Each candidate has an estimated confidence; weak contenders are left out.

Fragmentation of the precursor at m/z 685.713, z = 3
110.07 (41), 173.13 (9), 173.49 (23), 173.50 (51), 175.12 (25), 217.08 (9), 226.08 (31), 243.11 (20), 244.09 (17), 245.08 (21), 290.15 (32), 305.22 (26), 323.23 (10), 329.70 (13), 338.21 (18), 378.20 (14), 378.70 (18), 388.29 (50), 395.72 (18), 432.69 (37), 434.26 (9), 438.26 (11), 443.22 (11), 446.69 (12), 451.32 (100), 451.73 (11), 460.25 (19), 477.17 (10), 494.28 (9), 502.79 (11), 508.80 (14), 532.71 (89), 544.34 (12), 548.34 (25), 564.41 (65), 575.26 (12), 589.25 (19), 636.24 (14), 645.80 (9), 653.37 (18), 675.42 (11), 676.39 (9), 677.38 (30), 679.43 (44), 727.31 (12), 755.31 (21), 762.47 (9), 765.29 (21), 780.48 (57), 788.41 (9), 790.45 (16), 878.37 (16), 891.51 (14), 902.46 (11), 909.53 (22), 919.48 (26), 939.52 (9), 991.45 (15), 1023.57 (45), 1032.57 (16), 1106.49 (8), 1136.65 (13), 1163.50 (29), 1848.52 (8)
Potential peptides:
1) NQK(+304.21)DEINETDLK(+304.21) [99%]
Molecular formula: C75[13C]14H149N19[15N]4O31
Matched intensity: 49%
Bond coverage: 10 of 11
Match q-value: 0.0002
Organism: Mus musculus
Assigned peaks: [(451.32, "y1 +K(+304.21)"), (564.41, "y2 +L"), (679.43, "y3 +D"), (780.48, "y4 +T"), (909.53, "y5 +E"), (1023.57, "y6 +N"), (1136.65, "y7 +I"), (243.11, "b2 +NQ"), (675.42, "b3 +K(+304.21)"), (338.21, "b3^2"), (790.45, "b4 +D"), (395.72, "b4^2"), (919.48, "b5 +E"), (460.25, "b5^2"), (1032.57, "b6 +I"), (762.47, "y4-18"), (891.51, "y5-18"), (226.08, "b2-17"), (329.70, "b3-17^2"), (902.46, "b5-17"), (451.73, "b5-17^2"), (217.08, "internal TD"), (244.09, "internal NE"), (245.08, "internal DE"), (548.34, "internal K(+304.21)D"), (677.38, "internal K(+304.21)DE"), (305.22, "whole tag")]

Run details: This sample is of Mus musculus origin. Peptides were produced with trypsin as the protease. Spectra were recorded on Orbitrap Fusion using HCD fragmentation.